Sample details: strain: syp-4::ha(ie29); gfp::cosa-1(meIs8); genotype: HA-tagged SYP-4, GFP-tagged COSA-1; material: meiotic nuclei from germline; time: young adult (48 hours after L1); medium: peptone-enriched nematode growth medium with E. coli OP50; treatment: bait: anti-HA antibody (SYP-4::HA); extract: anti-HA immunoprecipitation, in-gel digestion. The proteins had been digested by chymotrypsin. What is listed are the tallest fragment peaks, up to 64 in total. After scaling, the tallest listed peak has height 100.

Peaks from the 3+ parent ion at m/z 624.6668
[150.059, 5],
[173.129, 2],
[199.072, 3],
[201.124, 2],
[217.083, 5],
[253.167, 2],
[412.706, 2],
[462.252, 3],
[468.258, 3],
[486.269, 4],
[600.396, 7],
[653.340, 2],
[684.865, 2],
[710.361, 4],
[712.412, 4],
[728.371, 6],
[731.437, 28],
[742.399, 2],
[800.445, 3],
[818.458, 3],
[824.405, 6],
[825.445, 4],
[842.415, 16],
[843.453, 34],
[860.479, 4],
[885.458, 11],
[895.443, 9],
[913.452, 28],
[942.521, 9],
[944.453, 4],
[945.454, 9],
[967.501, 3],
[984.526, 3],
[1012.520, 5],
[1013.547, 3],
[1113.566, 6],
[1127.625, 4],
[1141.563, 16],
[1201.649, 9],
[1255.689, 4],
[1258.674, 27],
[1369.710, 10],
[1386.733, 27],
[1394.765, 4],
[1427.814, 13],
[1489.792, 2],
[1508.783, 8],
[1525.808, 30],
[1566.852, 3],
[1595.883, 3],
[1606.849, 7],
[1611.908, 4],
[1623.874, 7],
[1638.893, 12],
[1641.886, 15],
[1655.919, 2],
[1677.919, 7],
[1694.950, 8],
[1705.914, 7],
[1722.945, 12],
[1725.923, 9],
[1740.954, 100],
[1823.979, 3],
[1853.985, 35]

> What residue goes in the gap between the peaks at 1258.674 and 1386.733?
Taking the difference yields 128.059, in agreement with glutamine (Q), residue mass 128.059.

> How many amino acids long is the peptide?
17 amino acid residues.

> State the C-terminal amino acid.
M = methionine.

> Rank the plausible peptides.
* ESIRQGGNAVEIRRGVM (confidence 99%)

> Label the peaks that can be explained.
150.06 is y1, 173.13 is int(SI-CO), 199.07 is b2-H2O, 201.12 is int(SI), 217.08 is b2, 412.71 is b8-H2O++, 462.25 is y4, 468.26 is b4-H2O, 486.27 is b4, 653.34 is b6-H2O, 684.87 is y13-H2O++, 710.36 is b7-H2O, 728.37 is b7, 731.44 is y6, 824.41 is b8-H2O, 842.42 is b8, 843.45 is y7-NH3, 860.48 is y7, 885.46 is a9, 895.44 is b9-H2O, 913.45 is b9, 942.52 is y8-NH3, 984.53 is a10, 1012.52 is b10, 1113.57 is a11, 1141.56 is b11, 1201.65 is y11, 1258.67 is y12, 1369.71 is y13-NH3, 1386.73 is y13, 1525.81 is y14-NH3, 1566.85 is b14, 1595.88 is a15, 1606.85 is b15-NH3, 1623.87 is b15, 1638.89 is y15-NH3, 1655.92 is y15, 1694.95 is a16, 1705.91 is b16-NH3, 1722.95 is b16, 1725.92 is y16-NH3